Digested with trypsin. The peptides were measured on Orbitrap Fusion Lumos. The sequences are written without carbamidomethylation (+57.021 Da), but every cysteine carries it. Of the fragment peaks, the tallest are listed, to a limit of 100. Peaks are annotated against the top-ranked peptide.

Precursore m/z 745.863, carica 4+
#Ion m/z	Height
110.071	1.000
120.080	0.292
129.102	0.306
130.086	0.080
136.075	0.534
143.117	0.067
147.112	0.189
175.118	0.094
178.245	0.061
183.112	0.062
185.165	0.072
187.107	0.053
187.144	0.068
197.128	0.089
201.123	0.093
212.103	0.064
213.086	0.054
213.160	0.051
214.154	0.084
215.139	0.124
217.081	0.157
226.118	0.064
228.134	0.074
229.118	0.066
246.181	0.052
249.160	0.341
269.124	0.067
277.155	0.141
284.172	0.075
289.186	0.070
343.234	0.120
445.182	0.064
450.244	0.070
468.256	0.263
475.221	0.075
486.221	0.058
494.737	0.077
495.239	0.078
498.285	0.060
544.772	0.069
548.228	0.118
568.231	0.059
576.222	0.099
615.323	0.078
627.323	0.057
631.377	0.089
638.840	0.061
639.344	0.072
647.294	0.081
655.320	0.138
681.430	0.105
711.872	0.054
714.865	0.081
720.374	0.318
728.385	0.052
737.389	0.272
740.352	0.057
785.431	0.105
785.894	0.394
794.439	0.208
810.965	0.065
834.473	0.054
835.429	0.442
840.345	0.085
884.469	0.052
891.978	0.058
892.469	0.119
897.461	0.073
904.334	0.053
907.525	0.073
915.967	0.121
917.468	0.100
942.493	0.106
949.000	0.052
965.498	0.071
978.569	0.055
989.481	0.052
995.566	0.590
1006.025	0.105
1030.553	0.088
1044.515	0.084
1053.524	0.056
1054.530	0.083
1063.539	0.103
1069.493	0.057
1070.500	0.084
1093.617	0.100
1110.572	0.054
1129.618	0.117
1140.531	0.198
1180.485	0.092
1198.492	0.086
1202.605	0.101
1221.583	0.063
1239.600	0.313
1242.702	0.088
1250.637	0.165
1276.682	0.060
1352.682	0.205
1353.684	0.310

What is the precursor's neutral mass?
2979.423 Da, obtained as 4 × (m/z − 1.00728).

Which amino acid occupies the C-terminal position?
Lysine [K].

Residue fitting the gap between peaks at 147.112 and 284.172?
The gap equals 137.060 and corresponds to histidine (H), which has a residue mass of 137.059.

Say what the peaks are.
147.112 y1 +K | 284.172 y2 +H | 468.256 y4 +PS | 615.323 y5 +F | 785.431 y7 +GL | 995.566 y9 +PL | 498.285 y9^2 | 1276.682 y12 +SGH | 638.840 y12^2 | 720.374 y13^2 +Y | 785.894 y14^2 +M | 835.429 y15^2 +V | 891.978 y16^2 +L | 942.493 y17^2 +T | 277.155 b2 +YL | 840.345 b7 | 1198.492 b10 +EQT | 129.102 y1-H2O | 130.086 y1-NH3 | 450.244 y4-H2O | 226.118 y4-NH3^2 | 475.221 b4-H2O | 1180.485 b10-H2O | 249.160 a2 | 183.112 internal LS-H2O | 185.165 internal LV-CO | 187.144 internal TL-CO | 197.128 internal TL-H2O | 201.123 internal LS | 213.160 internal LV | 215.139 internal TL | 217.081 internal SE | 445.182 internal YSGH | 110.071 imm(H) | 120.080 imm(F) | 136.075 imm(Y) | 639.344 y12^2 M+1

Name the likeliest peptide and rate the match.
YLSEMTDEQTLVMYSGHPLGLFPSHK
Chance of being right: 99%
Runners-up: none

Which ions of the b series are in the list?
b2, b7 and b10.